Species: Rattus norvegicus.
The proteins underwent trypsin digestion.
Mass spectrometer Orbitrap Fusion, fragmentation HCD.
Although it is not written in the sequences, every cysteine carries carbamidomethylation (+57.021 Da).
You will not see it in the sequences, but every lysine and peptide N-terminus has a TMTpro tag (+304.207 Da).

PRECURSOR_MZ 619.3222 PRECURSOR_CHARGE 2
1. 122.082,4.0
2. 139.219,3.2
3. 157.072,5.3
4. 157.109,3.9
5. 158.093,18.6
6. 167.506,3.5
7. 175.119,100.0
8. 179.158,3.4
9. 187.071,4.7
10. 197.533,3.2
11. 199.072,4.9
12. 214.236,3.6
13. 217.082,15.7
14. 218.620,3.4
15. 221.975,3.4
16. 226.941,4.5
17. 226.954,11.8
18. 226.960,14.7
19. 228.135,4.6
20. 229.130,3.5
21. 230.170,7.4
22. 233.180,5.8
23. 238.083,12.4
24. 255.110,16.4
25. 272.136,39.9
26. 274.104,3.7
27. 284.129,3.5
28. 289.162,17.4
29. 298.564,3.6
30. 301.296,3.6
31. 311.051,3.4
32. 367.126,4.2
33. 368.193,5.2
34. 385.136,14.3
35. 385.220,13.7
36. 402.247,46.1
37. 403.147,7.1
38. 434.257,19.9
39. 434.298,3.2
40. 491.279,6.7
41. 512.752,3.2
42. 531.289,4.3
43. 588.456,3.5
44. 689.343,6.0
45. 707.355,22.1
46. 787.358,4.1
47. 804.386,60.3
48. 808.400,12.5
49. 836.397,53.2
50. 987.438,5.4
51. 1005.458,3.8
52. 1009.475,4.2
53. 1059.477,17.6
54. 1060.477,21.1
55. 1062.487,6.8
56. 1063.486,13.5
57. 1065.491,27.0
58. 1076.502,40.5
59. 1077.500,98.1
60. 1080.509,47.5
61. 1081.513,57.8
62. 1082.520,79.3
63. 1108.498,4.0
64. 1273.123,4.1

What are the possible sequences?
{"EGESEINR": 0.99}

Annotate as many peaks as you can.
ion	m/z
y1+	175.119
y2+	289.162
y3+	402.247
y4+	531.289
y7+	804.386
b1+	434.257
b2+	491.279
b4+	707.355
b5+	836.397
y1-H2O+	157.109
y1-NH3+	158.093
y2-NH3+	272.136
y3-NH3+	385.220
y7-NH3+	787.358
b4-H2O+	689.343
a5+	808.400
GES internal	274.104
GESE internal	403.147

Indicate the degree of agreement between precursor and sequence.
The mass error is +2.2 ppm, as the calculated m/z is 619.3208.

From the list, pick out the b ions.
b1, b2, b4 and b5.

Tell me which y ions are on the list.
y1, y2, y3, y4 and y7.

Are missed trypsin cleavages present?
No missed cleavages.